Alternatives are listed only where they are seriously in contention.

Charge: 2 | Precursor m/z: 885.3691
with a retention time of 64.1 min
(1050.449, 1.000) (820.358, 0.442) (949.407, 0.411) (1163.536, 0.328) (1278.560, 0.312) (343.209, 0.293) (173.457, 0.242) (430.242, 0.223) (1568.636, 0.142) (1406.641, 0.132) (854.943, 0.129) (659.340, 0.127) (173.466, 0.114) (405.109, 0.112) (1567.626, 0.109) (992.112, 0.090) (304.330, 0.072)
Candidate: TTC(cm)QDITEC(cm)QTSPAR (0.99)
Mods: carboxymethylation on C3 and carboxymethylation on C9 | Molecular formula: C68H112N20O31S2 | Theoretical neutral mass: 1768.7244 Da | Explained intensity: 85% | Source protein: Fibulin-2 (Fbln2, P37889) | Organism: Mus musculus | Observed mass: 1768.724 Da | Order taken from the database: Q10-T11, P13-R15
Fragment matches:
ion	m/z
y9	1050.449
y7	820.358
y8	949.407
y10	1163.536
y11	1278.560
y3	343.209
y4	430.242
y13 iso1	1568.636
y12	1406.641
y6	659.340
internal C(cm)QD	405.109
y13	1567.626

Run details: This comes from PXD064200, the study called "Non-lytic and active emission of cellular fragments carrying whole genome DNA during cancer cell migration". The sample under study is from Mus musculus. Peptides were generated by digestion with trypsin. The mass spectrometer was Orbitrap Fusion.